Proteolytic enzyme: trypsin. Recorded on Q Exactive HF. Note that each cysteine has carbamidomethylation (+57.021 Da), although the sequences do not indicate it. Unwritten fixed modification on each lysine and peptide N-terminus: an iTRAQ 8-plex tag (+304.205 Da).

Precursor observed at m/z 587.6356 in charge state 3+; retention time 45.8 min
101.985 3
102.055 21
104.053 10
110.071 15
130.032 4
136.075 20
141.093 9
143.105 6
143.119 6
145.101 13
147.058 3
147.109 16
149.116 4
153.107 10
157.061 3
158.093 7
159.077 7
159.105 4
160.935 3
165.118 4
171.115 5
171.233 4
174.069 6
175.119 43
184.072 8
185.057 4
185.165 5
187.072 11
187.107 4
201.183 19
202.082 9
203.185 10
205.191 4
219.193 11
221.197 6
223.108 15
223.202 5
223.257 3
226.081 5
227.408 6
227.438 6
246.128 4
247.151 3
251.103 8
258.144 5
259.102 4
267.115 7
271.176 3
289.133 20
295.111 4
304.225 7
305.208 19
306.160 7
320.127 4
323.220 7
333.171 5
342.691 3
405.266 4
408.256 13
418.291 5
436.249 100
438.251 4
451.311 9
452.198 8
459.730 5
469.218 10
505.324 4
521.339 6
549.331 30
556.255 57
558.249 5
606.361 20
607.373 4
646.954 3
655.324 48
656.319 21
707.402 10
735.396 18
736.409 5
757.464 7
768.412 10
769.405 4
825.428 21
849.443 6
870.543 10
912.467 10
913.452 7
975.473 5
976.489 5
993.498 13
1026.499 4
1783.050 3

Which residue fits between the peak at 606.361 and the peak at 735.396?
For a gap of 129.035, the match is glutamate (E), with residue mass 129.043.

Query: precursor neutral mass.
In daltons, 1759.885, from (m/z − 1.00728) × 3.

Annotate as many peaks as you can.
y1 +R at 175.119; y2 +M at 306.160; y3 +Y at 469.218; y4 +S at 556.255; y5 +V at 655.324; y6 +L at 768.412; y7 +G at 825.428; y8 +S at 912.467; y9 +N at 1026.499; b1 +M at 436.249; b2 +I at 549.331; b3 +G at 606.361; b4 +E at 735.396; b5 +N at 849.443; b7 +SG at 993.498; y1-NH3 at 158.093; y2-NH3 at 289.133; y3-NH3 at 452.198; b7-H2O at 975.473; b7-NH3 at 976.489; a1 at 408.256; a2 at 521.339; a4 at 707.402; internal IG-CO at 143.119; internal GE-CO at 159.077; internal IG at 171.115; internal NS-H2O at 184.072; internal GE at 187.072; internal VS at 187.107; internal NS at 202.082; internal SY-CO at 223.108; internal SY at 251.103; internal SGL at 258.144; internal NSG at 259.102; internal YM-CO at 267.115; internal YM at 295.111; Imm-E at 102.055; Imm-M at 104.053; Imm-Y at 136.075

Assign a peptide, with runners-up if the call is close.
MIGENSGLVSYMR
Posterior probability: 0.99

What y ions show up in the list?
y1, y2, y3, y4, y5, y6, y7, y8 and y9.